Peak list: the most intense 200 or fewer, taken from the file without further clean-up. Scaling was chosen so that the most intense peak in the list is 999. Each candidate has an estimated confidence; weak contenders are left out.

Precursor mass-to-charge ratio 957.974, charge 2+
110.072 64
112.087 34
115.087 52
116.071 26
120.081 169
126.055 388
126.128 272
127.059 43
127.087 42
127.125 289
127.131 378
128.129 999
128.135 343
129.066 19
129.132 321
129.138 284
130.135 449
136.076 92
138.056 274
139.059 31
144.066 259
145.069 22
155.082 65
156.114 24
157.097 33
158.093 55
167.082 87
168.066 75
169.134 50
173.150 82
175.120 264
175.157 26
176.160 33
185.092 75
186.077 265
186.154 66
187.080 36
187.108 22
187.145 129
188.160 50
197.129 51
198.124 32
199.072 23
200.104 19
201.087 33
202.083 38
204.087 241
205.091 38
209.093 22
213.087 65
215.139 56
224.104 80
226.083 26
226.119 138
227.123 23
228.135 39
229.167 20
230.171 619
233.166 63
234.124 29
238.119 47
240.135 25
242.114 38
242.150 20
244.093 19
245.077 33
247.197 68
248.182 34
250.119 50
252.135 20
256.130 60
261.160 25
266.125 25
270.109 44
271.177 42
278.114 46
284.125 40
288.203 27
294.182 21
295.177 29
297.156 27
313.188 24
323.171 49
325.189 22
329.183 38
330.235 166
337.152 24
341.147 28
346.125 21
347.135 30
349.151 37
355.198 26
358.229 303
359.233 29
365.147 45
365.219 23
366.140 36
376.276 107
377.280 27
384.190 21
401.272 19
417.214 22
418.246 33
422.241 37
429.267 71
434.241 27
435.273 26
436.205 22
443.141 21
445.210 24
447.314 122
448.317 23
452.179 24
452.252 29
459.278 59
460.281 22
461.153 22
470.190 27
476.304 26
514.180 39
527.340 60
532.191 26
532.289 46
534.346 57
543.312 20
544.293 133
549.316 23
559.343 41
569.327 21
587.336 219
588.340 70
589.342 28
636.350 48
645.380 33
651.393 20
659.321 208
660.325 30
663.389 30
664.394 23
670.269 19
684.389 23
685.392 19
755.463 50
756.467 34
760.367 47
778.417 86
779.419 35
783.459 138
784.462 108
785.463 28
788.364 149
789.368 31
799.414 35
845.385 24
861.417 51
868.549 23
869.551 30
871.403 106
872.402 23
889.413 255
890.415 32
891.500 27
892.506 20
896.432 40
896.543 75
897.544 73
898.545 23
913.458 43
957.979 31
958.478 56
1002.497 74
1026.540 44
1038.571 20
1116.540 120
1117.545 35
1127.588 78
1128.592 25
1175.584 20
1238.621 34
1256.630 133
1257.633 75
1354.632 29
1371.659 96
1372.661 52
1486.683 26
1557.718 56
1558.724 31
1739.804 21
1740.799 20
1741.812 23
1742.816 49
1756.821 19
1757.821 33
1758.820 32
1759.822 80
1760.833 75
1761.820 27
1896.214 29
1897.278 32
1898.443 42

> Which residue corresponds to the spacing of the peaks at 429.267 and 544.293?
Delta = 115.026; match: aspartate (D) (residue mass 115.027).

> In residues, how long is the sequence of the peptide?
Length: 14 residues.

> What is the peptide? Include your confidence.
(tmt)-QADN(deam)ETINYSNFLR
Reliability: near certain, 99%

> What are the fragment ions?
128.13 tag reporter | 230.17 cleaved tag | 130.14 tag reporter | 127.13 tag reporter | 128.14 tag reporter | 129.13 tag reporter | 358.23 b1 | 127.13 tag reporter | 129.14 tag reporter | 126.13 tag reporter | 175.12 y1 | 889.41 b6 | 659.32 b4 | 120.08 imm(F) | 330.24 a1 | 788.36 b5 | 1256.63 y10 | 544.29 b3 | 1116.54 b8 | 871.40 b6-H2O | 1371.66 y11 | 136.08 imm(Y) | 1127.59 y9 | 1257.63 y10 isotope | 1002.50 b7 | 429.27 b2 | 1557.72 y13 | 958.48 p 2+ isotope | 158.09 y1-NH3 | 1372.66 y11 isotope | 861.42 a6 | 636.35 y5 | 760.37 a5 | 532.29 y4-NH3 | 365.15 int. NYS | 1026.54 y8 | 913.46 y7 | 271.18 y2-NH3 | 896.43 y7-NH3 | 329.18 int. TIN | 349.15 int. SNF | 799.41 y6 | 1117.55 b8 isotope | 1238.62 y10-H2O | 112.09 imm(R-NH3) | 418.25 y3-NH3 | 890.42 b6 isotope | 957.98 p 2+ | 1558.72 y13 isotope | 789.37 b5 isotope | 347.14 int. NYS-H2O | 660.33 b4 isotope | 359.23 b1 isotope | 1354.63 y11-NH3 | 288.20 y2 | 435.27 y3 | 1486.68 y12 | 1128.59 y9 isotope | 549.32 y4 | 872.40 b6-H2O isotope | 461.15 int. DN(deam)ET | 346.13 int. N(deam)ET | 401.27 a2

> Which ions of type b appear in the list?
b1, b2, b3, b4, b5, b6, b7 and b8.

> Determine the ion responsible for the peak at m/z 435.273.
mz=435.273; ion=y3; description=the last 3 residues (FLR), charge 1+

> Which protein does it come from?
Scavenger receptor cysteine-rich domain-containing protein DMBT1 (Dmbt1, Q60997), residues 1810 to 1823.

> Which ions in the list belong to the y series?
y1, y2, y3, y4, y5, y6, y7, y8, y9, y10, y11, y12 and y13.